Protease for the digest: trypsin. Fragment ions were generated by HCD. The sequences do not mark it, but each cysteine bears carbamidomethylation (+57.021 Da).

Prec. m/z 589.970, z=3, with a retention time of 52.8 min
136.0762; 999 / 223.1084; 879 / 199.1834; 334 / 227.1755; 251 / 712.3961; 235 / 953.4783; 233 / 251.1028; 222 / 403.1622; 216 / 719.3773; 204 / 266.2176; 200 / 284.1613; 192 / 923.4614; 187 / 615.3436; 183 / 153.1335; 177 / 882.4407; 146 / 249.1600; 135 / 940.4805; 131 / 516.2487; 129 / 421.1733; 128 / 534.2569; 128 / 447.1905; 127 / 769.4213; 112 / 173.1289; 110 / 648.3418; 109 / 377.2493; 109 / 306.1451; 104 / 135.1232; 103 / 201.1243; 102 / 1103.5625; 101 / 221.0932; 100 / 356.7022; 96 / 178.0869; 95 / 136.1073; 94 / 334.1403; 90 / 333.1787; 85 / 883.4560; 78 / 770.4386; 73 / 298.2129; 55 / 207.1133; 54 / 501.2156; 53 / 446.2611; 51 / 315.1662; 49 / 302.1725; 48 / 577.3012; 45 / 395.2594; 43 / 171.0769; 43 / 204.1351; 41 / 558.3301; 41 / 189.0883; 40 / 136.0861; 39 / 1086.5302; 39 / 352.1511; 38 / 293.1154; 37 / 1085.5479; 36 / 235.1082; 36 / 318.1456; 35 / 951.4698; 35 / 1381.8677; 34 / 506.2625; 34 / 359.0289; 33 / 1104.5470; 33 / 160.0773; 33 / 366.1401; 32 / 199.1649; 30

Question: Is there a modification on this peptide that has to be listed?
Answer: Yes, it is modified: a heavy SILAC label on K16.

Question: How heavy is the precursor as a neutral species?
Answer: 1766.888 Da, obtained as 3 × (m/z − 1.00728).

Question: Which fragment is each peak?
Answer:
| m/z | ion |
|---|---|
| 153.1335 | y1 +K[+6.0201] |
| 266.2176 | y2 +L |
| 395.2594 | y3 +E |
| 558.3301 | y4 +Y |
| 615.3436 | y5 +G |
| 712.3961 | y6 +P |
| 356.7022 | y6^2+ |
| 769.4213 | y7 +G |
| 883.4560 | y8 +N |
| 940.4805 | y9 +G |
| 1103.5625 | y10 +Y |
| 251.1028 | b2 +SY |
| 352.1511 | b3 +T |
| 135.1232 | y1-H2O |
| 136.1073 | y1-NH3 |
| 377.2493 | y3-H2O |
| 923.4614 | y9-NH3 |
| 1085.5479 | y10-H2O |
| 1086.5302 | y10-NH3 |
| 334.1403 | b3-H2O |
| 421.1733 | b4-H2O |
| 534.2569 | b5-H2O |
| 223.1084 | a2 |
| 171.0769 | internal TS-H2O |
| 173.1289 | internal SI-CO |
| 189.0883 | internal TS |
| 201.1243 | internal SI |
| 221.0932 | internal YG |
| 227.1755 | internal IL |
| 284.1613 | internal TSI-H2O |
| 293.1154 | internal YE |
| 302.1725 | internal TSI |
| 318.1456 | internal PGY |
| 447.1905 | internal PGYE |
| 136.0762 | imm Y |

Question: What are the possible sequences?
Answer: SYTSILYGNGPGYELK[+6.0201]
Confidence: very strong
Close rivals: -

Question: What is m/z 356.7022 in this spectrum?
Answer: Peak at m/z 356.7022, assigned y6^2+: the last 6 residues (PGYELK), charge 2+.

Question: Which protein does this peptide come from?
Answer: Alkaline phosphatase (Alpi, F8VPQ6), residues 407 to 422.

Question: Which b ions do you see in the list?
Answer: b2 and b3.

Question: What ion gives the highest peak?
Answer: Peak at m/z 136.0762, assigned imm Y: the immonium ion of tyrosine.